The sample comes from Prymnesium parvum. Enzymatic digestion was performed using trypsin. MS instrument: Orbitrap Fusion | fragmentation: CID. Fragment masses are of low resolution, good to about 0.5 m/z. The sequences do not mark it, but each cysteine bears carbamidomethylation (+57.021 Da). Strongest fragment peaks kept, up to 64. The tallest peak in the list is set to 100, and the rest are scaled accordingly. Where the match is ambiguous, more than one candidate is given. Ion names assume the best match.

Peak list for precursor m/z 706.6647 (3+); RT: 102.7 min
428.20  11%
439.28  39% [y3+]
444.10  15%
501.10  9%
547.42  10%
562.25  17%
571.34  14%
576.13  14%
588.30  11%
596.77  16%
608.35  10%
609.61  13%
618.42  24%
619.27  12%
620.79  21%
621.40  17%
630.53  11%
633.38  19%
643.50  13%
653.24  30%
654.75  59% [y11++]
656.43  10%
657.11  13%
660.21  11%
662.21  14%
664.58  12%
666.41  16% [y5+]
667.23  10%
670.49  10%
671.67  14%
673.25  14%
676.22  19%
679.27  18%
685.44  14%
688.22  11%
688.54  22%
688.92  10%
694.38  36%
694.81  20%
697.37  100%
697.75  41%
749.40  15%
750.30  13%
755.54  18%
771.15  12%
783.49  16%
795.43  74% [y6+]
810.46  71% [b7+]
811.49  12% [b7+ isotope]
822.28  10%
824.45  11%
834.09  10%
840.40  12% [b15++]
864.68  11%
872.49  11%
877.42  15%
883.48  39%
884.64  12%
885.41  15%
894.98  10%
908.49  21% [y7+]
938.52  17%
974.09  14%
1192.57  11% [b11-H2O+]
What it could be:
- IGFYDDVPDSTIEQVYEK	90%
Modified residues: none
Monoisotopic mass: 2116.9841 Da
Mass error: -5.6 ppm
Explained intensity: 25%
Bond coverage: 5 of 17
Protein match: Distal membrane arm assembly complex 2-like protein (AB1Y20_015969, A0AB34K2G3)
Taxon: Prymnesium parvum
Order not fixed by the main ion series: I1-V7, P8-T11, Q14-V15, Y16-K18